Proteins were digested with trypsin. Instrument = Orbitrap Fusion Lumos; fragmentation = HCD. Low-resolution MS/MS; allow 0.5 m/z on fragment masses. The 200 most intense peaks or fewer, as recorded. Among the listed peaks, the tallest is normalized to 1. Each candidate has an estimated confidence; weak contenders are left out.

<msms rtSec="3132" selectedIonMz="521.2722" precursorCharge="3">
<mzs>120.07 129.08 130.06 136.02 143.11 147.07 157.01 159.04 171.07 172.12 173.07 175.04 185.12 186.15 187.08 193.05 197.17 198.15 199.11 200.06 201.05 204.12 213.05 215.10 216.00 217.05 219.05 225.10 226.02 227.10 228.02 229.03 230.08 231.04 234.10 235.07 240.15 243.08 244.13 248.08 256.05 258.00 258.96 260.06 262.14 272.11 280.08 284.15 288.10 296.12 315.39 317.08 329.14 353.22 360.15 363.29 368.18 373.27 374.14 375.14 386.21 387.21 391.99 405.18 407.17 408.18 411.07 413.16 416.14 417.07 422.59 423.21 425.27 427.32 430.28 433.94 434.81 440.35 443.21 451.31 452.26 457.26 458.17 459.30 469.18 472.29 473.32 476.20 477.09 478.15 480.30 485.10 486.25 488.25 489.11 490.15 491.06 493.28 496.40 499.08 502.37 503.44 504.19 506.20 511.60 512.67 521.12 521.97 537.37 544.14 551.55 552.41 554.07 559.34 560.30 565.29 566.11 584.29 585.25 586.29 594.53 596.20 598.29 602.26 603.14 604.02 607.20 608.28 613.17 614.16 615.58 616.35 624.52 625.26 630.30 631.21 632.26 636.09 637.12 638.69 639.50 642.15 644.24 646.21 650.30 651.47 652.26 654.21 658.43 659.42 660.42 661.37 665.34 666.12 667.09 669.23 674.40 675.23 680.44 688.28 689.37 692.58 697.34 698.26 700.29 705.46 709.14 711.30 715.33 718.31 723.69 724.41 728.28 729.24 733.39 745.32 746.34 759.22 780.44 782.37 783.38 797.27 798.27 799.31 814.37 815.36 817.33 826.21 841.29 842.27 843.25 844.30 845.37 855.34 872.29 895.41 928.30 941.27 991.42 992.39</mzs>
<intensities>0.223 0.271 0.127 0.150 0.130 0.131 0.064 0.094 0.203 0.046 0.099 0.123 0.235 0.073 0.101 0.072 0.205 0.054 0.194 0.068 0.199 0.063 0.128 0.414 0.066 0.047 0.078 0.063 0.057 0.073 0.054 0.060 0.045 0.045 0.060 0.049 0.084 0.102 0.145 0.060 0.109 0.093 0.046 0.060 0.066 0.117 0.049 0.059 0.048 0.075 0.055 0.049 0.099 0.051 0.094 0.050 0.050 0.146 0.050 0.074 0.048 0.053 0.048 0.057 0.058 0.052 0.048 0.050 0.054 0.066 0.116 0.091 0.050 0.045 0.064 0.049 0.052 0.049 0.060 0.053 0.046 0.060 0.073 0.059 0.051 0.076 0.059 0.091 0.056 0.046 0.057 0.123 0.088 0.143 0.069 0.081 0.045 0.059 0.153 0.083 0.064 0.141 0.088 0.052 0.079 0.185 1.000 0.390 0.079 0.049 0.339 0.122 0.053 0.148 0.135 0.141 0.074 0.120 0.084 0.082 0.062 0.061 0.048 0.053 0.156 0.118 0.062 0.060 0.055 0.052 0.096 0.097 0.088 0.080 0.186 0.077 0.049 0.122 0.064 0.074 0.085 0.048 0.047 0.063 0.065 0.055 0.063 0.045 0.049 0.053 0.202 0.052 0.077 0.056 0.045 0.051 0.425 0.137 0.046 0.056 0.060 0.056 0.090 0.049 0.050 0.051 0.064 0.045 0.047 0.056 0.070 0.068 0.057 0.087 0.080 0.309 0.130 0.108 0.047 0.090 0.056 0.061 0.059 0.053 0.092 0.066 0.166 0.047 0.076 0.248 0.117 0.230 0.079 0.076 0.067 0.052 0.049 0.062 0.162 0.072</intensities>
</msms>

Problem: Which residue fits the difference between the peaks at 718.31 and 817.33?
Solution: The gap amounts to 99.02; the matching residue is valine (V) at residue mass 99.07.

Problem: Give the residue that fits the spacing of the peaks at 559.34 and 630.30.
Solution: The peaks are 70.96 apart, matching alanine (A) with residue mass 71.04.

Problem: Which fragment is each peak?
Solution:
175.04 → y1
360.15 → y3
488.25 → y4
559.34 → y5
630.30 → y6
745.32 → y7
373.27 → y7(2+)
844.30 → y8
991.42 → y9
496.40 → y9(2+)
660.42 → y12(2+)
243.08 → b2
443.21 → b4
718.31 → b6
817.33 → b7
502.37 → b9(2+)
225.10 → b2-H2O
296.12 → b3-H2O
700.29 → b6-H2O
215.10 → a2
120.07 → Imm-F
631.21 → y6+i
746.34 → y7+i
845.37 → y8+i
992.39 → y9+i

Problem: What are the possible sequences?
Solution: EIAEQFVDAAQGKR
Probability: 99%

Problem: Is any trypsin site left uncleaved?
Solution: Missed after K13; count 1.

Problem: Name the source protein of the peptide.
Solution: D-3-phosphoglycerate dehydrogenase (A0A913Y8B4), residues 301 to 314; number of other genes with the same peptide: 1.

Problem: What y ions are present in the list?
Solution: y1, y3, y4, y5, y6, y7, y8, y9 and y12.